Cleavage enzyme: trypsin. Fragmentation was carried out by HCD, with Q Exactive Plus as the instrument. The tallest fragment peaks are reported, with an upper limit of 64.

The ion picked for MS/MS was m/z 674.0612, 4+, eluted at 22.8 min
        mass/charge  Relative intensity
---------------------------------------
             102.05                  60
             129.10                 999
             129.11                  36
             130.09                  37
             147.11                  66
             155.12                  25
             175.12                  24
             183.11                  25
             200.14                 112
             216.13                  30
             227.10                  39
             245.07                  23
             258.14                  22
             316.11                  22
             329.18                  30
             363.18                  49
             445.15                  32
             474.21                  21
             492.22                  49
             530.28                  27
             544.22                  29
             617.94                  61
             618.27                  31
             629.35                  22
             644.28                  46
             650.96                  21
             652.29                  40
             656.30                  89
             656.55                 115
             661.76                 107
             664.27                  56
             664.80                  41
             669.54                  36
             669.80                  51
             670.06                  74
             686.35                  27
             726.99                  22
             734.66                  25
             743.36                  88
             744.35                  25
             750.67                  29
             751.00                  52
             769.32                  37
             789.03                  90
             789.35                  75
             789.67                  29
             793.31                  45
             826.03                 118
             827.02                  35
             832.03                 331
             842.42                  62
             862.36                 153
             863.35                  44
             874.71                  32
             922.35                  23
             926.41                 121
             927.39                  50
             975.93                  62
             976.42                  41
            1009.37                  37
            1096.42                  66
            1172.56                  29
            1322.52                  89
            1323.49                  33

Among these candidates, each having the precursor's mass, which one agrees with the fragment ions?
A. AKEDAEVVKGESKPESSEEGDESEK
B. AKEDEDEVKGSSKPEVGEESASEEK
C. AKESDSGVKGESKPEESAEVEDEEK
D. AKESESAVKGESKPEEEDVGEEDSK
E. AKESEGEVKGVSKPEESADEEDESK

Option: A; peptide: AKEDAEVVKGESKPESSEEGDESEK.

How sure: 0.99
Peak identities: 147.11 is y1; 363.18 is y3; 492.22 is y4; 664.27 is y6; 793.31 is y7; 922.35 is y8; 1009.37 is y9; 1096.42 is y10; 1322.52 is y12; 661.76 is y12^2; 769.32 is y14^2; 862.36 is y16^2; 926.41 is y17^2; 617.94 is y17^3; 975.93 is y18^2; 650.96 is y18^3; 726.99 is y20^3; 750.67 is y21^3; 789.03 is y22^3; 832.03 is y23^3; 874.71 is y24^3; 656.30 is y24^4; 200.14 is b2; 329.18 is b3; 644.28 is b6; 743.36 is b7; 842.42 is b8; 686.35 is b13^2; 734.66 is b21^3; 129.10 is y1-H2O; 130.09 is y1-NH3; 258.14 is y2-H2O; 474.21 is y4-H2O; 183.11 is b2-NH3; 669.54 is parent-H2O^4; 669.80 is parent-NH3^4; 216.13 is SK internal; 227.10 is PE internal; 245.07 is ED internal; 316.11 is EDA internal; 445.15 is EDAE internal; 102.05 is imm E; 656.55 is y24^4 M+1; 751.00 is y21^3 M+1